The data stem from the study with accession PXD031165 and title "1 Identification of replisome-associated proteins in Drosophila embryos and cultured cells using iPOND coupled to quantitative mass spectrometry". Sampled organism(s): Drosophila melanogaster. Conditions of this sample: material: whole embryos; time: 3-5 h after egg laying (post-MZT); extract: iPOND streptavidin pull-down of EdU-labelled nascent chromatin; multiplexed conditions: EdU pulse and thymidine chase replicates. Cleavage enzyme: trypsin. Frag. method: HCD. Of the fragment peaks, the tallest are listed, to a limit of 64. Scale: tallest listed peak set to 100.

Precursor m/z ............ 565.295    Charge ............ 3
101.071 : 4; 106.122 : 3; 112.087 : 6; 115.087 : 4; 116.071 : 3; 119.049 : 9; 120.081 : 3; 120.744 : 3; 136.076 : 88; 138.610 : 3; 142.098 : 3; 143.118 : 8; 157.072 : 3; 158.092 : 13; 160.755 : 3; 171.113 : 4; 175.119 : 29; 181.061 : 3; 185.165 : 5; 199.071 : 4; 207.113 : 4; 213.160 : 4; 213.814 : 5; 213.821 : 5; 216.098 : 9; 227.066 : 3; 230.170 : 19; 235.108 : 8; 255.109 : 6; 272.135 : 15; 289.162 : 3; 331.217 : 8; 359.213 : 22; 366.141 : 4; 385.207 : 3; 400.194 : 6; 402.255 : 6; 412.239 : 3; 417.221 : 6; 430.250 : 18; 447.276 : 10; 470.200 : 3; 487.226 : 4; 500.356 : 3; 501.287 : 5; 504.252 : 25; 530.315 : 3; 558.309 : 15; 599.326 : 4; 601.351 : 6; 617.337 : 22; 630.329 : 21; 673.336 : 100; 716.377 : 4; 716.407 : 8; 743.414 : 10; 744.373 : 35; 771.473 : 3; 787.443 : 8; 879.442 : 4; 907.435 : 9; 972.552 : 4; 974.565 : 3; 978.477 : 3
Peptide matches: {"(+229.16)-EAQDAYAVLSQNR": 0.99}
Chemical formula: C69[13C]4H117N20[15N]O25 | Monoisotopic mass: 1692.8634 Da | Explained intensity: 79% | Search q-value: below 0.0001 | Observed mass: 1692.863 Da
Peak identities:
101.071 : 4 Imm-Q; 106.122 : 3 none; 112.087 : 6 Imm-R-NH3; 115.087 : 4 none; 116.071 : 3 none; 119.049 : 9 none; 120.081 : 3 none; 120.744 : 3 none; 136.076 : 88 Imm-Y; 138.610 : 3 none; 142.098 : 3 none; 143.118 : 8 int. AV-CO; 157.072 : 3 none; 158.092 : 13 y1-NH3; 160.755 : 3 none; 171.113 : 4 int. AV; 175.119 : 29 y1; 181.061 : 3 none; 185.165 : 5 int. VL-CO; 199.071 : 4 none; 207.113 : 4 int. AY-CO; 213.160 : 4 int. VL; 213.814 : 5 none; 213.821 : 5 none; 216.098 : 9 int. SQ; 227.066 : 3 none; 230.170 : 19 cleaved tag; 235.108 : 8 int. AY; 255.109 : 6 none; 272.135 : 15 y2-NH3; 289.162 : 3 y2; 331.217 : 8 a1; 359.213 : 22 b1; 366.141 : 4 none; 385.207 : 3 none; 400.194 : 6 y3-NH3; 402.255 : 6 a2; 412.239 : 3 b2-H2O; 417.221 : 6 y3; 430.250 : 18 b2; 447.276 : 10 none; 470.200 : 3 none; 487.226 : 4 y4-NH3; 500.356 : 3 none; 501.287 : 5 none; 504.252 : 25 y4; 530.315 : 3 a3; 558.309 : 15 b3; 599.326 : 4 y5-H2O; 601.351 : 6 none; 617.337 : 22 y5; 630.329 : 21 none; 673.336 : 100 b4; 716.377 : 4 a5; 716.407 : 8 y6; 743.414 : 10 none; 744.373 : 35 b5; 771.473 : 3 none; 787.443 : 8 y7; 879.442 : 4 a6; 907.435 : 9 b6; 972.552 : 4 none; 974.565 : 3 none; 978.477 : 3 b7